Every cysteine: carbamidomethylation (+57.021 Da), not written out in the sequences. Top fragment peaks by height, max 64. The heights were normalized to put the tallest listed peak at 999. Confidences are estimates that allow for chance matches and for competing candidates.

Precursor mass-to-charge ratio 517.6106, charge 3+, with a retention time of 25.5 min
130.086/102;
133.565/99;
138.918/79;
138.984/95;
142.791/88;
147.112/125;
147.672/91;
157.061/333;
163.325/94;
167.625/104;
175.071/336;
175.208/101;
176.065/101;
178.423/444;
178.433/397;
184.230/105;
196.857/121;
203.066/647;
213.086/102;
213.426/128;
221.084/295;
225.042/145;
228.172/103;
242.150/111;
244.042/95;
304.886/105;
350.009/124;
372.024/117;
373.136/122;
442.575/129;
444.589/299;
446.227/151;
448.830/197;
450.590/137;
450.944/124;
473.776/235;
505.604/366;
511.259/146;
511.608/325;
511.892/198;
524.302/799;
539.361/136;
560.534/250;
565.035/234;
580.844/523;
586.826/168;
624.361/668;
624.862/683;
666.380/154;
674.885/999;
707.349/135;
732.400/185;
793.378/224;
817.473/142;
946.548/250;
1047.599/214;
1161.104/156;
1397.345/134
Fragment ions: 147.112 y(1) | 946.548 y(8) | 473.776 y(8)^2 | 1047.599 y(9) | 524.302 y(9)^2 | 580.844 y(10)^2 | 624.361 y(11)^2 | 674.885 y(12)^2 | 732.400 y(13)^2 | 203.066 b(2) | 130.086 y(1)-NH3 | 373.136 b(4)-H2O | 175.071 a(2) | 511.608 parent-H2O^3 | 228.172 int VK | 624.862 y(11)^2 iso1
Best hit: SDTSLTWNSVKGKK, near certain
Mods: none; Formula: C67H111N19O23; Calculated monoisotopic mass: 1549.8100 Da; Precursor mass error: -0.0 ppm; From protein: Lactotransferrin (LTF, P02788); Residues: 463-476; Taxon: Homo sapiens; Measured neutral mass: 1549.810 Da; Residues whose order the peaks leave open: W7-K13

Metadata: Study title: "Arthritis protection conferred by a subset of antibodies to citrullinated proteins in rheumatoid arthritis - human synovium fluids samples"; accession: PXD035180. Species of origin: Homo sapiens. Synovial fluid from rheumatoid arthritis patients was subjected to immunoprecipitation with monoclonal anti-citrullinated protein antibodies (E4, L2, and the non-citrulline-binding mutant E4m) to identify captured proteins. Experimental condition: material: synovial fluid, immunoprecipitated; clinical group: rheumatoid arthritis. The proteins were cleaved with trypsin. Fragmentation: HCD; instrument: Orbitrap Fusion Lumos.